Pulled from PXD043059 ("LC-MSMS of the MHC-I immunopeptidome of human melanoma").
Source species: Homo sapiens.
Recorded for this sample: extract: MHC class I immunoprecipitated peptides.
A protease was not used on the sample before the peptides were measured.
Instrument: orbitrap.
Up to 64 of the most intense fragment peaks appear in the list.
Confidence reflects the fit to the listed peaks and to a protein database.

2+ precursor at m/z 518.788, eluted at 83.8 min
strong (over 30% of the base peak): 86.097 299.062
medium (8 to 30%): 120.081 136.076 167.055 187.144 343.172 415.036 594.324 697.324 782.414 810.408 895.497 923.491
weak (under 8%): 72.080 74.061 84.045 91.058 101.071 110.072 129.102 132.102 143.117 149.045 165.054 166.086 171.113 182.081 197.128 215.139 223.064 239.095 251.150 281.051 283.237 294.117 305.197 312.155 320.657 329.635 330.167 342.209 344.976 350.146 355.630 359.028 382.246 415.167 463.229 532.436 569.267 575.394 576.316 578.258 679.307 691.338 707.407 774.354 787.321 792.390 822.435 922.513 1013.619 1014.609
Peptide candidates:
- ITDLPDHLL	95%
- ITDLGKINY	5%
Another sequence also explains some of the peaks.
Modified residues: none; Calculated mass: 1035.5601 Da; Share of listed intensity explained: 42%; Bond coverage: 7 of 8
Fragment assignments (top candidate):
74.06 → T immonium
86.10 → L/I immonium
110.07 → H immonium
132.10 → y1+
187.14 → a2+
197.13 → b2-H2O+
215.14 → b2+
312.16 → b3-H2O+
330.17 → b3+
350.15 → int PDH
382.25 → y3+
463.23 → int LPDH
576.32 → y5-H2O+
594.32 → y5+
707.41 → y6+
792.39 → b7+
822.44 → y7+
923.49 → y8+